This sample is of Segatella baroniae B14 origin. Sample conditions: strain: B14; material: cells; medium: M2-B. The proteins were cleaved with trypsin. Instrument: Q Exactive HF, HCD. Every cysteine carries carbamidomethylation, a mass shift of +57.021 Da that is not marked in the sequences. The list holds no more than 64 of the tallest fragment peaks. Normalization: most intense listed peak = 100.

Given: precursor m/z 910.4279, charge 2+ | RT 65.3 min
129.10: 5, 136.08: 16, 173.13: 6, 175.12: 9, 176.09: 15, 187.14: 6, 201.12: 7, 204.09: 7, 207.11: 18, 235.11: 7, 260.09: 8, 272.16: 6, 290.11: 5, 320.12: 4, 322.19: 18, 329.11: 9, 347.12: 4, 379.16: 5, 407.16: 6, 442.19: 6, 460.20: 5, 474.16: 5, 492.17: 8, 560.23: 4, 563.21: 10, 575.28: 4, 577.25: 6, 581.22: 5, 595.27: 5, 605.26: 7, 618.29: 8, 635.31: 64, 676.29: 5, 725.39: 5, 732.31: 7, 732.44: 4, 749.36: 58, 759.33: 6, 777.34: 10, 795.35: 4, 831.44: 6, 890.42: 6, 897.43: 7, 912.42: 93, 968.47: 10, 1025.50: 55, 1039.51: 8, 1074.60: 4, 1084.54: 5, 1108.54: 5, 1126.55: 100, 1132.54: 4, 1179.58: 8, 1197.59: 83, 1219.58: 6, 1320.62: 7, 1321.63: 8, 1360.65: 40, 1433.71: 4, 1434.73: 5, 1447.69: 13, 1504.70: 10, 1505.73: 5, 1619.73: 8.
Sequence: LSDGSYATLYNPSEFR (prob. 99%)
Chemical formula: C81H118N20O28
Calculated monoisotopic mass: 1818.8424 Da
Precursor error: -0.7 ppm
Explained intensity: 76%
Bond coverage: 12 of 15
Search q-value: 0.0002
Source protein: Six-hairpin glycosidase (PBR_1230, D8DV30)
Protein positions: 167-182
Residues whose order the peaks leave open: L1-S2, P12-E14
Assignments: y(1) (175.12), y(2) (322.19), y(5) (635.31), y(6) (749.36), y(7) (912.42), y(8) (1025.50), y(9) (1126.55), y(10) (1197.59), y(11) (1360.65), y(12) (1447.69), y(13) (1504.70), y(14) (1619.73), b(2) (201.12), b(5) (460.20), b(8) (795.35), y(5)-NH3 (618.29), y(9)-H2O (1108.54), y(10)-H2O (1179.58), b(5)-H2O (442.19), b(6)-H2O (605.26), b(7)-H2O (676.29), b(8)-H2O (777.34), b(9)-H2O (890.42), a(2) (173.13), YA-CO internal (207.11), YA internal (235.11), SDG internal (260.09), SDGS internal (347.12), GSYA internal (379.16), immonium Y (136.08)